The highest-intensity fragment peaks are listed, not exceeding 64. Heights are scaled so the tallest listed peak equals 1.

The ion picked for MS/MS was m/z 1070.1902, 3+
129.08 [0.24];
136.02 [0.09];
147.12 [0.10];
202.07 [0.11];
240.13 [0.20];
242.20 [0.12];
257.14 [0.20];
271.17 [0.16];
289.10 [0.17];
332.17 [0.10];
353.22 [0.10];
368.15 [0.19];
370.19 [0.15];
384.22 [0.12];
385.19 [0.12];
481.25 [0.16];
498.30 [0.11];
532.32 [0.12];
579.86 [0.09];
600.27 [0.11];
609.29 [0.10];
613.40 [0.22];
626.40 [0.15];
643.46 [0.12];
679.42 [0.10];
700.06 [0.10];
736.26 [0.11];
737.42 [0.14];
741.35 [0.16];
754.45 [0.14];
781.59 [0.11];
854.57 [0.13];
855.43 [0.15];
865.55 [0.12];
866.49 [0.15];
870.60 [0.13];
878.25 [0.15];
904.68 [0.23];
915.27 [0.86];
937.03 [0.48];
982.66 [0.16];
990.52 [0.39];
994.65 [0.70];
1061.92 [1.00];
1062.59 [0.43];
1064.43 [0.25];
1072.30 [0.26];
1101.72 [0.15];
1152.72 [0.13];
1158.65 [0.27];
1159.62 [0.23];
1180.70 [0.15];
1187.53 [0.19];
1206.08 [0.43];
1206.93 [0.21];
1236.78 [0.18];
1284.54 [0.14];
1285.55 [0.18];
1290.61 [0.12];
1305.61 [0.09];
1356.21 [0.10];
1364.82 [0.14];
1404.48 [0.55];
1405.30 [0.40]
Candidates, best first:
  SNSIPTHEAAFELYSGSQMGSTLSLAERPK [0.90]
Calculated mass: 3207.5506 Da; Precursor error: -0.6 ppm; Explained intensity: 32%; Cleavages seen: 11 of 29; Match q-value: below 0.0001; Observed mass: 3207.549 Da; Order not shown by the fragments: S1-N2, P5-T6, A9-E12, L13-S15, G16-M19, S21-P29
Ion assignments: 1404.48 [y26++]; 990.52 [b10-H2O+]; 1158.65 [y11+]; 1064.43 [precursor-H2O+++]; 129.08 [y1-H2O+]; 1159.62 [y11+ isotope]; 1236.78 [y23++]; 289.10 [b3+]; 481.25 [b5-H2O+]; 271.17 [b3-H2O+]; 1101.72 [y10+]; 866.49 [b8+]; 1284.54 [b12+]; 737.42 [b7+]; 870.60 [y24+++]; 385.19 [b4-NH3+]; 384.22 [b4-H2O+]; 781.59 [y15++]; 600.27 [y5+ or b6+]; 202.07 [b2+]; 147.12 [y1+]; 1305.61 [y24++ or b25++]; 579.86 [y11++]; 136.02 [imm. Y]

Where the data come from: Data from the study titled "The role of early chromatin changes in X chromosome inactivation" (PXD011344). The sample analysed here came from Mus musculus. Recorded for this sample: strain: TX1072 female embryonic stem cell line or derived clone; material: embryonic stem cell nuclear extract; extract: anti-FLAG immunoprecipitation, on-bead digest. Proteins were digested with trypsin. The instrument in this experiment was Orbitrap Fusion; ions were fragmented by HCD. Fragment tolerance: 0.5 m/z.